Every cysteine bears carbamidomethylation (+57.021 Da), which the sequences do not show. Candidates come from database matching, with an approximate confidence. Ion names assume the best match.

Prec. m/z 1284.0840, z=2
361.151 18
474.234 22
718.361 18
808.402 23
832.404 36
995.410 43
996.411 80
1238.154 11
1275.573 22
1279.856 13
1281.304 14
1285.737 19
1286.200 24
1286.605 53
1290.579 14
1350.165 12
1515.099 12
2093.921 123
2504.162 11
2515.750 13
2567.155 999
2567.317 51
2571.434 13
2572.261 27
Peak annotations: 995.410 [y(9)+]; 2093.921 [y(18)+]; 361.151 [b(3)+ +SLC]; 474.234 [b(4)+ +I]; 718.361 [b(6)+ +PF]; 832.404 [b(7)+ +N]; 1275.573 [precursor-NH3++]; 2567.155 [precursor+]
Ranked matches: {"SLCIPFNPLCELQPGAM(+15.99)CVCGK": "low, 60%"}
Measured neutral mass: 2566.153 Da

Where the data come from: In terms of species, the sample is from Mus musculus. Experimental condition: treatment: proximity-dependent biotinylation of Lima1 interactors; extract: anti-biotin antibody enrichment of biotinylated peptides. Digestion of the proteins employed trypsin. Acquisition was done on timsTOF Pro. Where isotope peaks gave a fragment's charge, it was converted to its singly charged m/z.